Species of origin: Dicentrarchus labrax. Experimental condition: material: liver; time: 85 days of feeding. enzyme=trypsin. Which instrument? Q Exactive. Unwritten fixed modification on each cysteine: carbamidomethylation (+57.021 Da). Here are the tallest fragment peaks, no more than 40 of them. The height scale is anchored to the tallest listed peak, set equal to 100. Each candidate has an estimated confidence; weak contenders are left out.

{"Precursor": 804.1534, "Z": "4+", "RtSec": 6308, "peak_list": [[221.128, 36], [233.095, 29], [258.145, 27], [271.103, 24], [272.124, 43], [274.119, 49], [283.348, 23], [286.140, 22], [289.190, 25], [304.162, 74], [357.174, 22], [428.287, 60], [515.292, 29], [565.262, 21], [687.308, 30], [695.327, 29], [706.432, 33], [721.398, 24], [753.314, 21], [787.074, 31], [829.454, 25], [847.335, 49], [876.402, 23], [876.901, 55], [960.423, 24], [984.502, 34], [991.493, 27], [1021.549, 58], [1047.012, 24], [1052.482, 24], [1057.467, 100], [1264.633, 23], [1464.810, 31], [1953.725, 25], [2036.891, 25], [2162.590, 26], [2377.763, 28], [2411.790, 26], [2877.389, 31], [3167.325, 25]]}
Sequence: VGDIMLIKDHINLPGFAGQHPLCGPNDER (prob. 90%)
Calculated monoisotopic mass: 3212.5859 Da
Explained intensity: 27%
Cleavages seen: 7 of 28
Observed mass: 3212.584 Da
Peak labels: 304.16 = y2, 687.31 = y6, 847.34 = y7, 960.42 = y8, 1057.47 = y9, 876.40 = y16++, 272.12 = b3, 286.14 = int GDI